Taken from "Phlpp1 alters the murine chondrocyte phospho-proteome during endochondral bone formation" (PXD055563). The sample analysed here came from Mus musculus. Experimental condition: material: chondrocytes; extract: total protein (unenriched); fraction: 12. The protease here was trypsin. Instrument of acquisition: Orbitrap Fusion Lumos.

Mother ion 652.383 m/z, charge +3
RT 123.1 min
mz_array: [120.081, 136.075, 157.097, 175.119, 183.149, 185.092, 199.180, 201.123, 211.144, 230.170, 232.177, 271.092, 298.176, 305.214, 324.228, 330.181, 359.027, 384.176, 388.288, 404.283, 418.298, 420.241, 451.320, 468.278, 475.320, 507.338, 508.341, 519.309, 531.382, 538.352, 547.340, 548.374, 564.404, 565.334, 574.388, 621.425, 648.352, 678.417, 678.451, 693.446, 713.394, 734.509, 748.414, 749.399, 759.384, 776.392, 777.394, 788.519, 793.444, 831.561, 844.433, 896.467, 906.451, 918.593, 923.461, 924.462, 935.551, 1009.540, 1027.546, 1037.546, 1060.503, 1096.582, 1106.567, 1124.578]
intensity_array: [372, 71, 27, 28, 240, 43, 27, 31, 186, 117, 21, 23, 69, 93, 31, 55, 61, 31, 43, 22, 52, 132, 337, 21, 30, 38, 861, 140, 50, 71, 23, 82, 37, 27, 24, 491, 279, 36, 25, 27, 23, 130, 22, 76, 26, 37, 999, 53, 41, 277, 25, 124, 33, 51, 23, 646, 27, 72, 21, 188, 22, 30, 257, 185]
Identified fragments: 120.081 imm. F; 157.097 internal-SP-CO; 183.149 internal-PL-CO; 185.092 internal-SP; 201.123 internal-LS; 211.144 internal-PL; 298.176 internal-LSP; 305.214 whole tag; 324.228 internal-PLL; 420.241 b1; 451.320 y1; 507.338 y7-H2O 2+; 508.341 y2; 519.309 b2; 621.425 y3; 648.352 b3; 734.509 y4; 749.399 a4; 759.384 b4-H2O; 777.394 b4; 831.561 y5; 896.467 a5; 906.451 b5-H2O; 918.593 y6; 924.462 b5; 1037.546 b6; 1096.582 a7; 1106.567 b7-H2O; 1124.578 b7
Likeliest peptide: [TMTpro]-DVEEFLSPLLGK[TMTpro] (very strong, 99%)
Modified residues: a TMTpro tag on the N-terminus and a TMTpro tag on K12; Theoretical neutral mass: 1954.1272 Da; Share of listed intensity explained: 82%; Cleavages seen: 11 of 11; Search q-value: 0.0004; Protein match: Large ribosomal subunit protein mL49 (Mrpl49, Q9CQ40); Measured neutral mass: 1954.127 Da; Residues the ladder does not order: none